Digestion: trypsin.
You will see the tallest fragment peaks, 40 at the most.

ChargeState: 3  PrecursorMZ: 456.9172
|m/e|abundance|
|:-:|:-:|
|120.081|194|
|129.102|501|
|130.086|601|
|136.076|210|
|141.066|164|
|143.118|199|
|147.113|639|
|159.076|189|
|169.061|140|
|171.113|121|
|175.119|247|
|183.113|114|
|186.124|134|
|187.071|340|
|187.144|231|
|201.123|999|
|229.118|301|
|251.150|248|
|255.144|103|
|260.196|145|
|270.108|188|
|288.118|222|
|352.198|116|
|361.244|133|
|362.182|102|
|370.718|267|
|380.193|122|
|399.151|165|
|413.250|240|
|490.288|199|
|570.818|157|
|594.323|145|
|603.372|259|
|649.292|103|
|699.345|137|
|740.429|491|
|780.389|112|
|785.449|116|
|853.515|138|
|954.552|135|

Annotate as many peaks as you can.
{"147.113": "y1", "260.196": "y2", "361.244": "y3", "490.288": "y4", "603.372": "y5", "740.429": "y6", "370.718": "y6^2", "853.515": "y7", "954.552": "y8", "570.818": "y10^2", "229.118": "b2", "129.102": "y1-H2O", "130.086": "y1-NH3", "201.123": "a2", "159.076": "internal-EG-CO", "169.061": "internal-EG-H2O", "187.071": "internal-EG", "251.150": "internal-LH", "270.108": "internal-GET-H2O", "288.118": "internal-GET", "352.198": "internal-TLH", "362.182": "internal-HLE-H2O", "380.193": "internal-HLE"}

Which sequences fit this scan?
VEGETLHLETLK
ID confidence: confident

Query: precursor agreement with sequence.
The calculated m/z comes out at 456.9172, for an error of +0.1 ppm.

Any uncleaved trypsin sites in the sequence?
None were missed.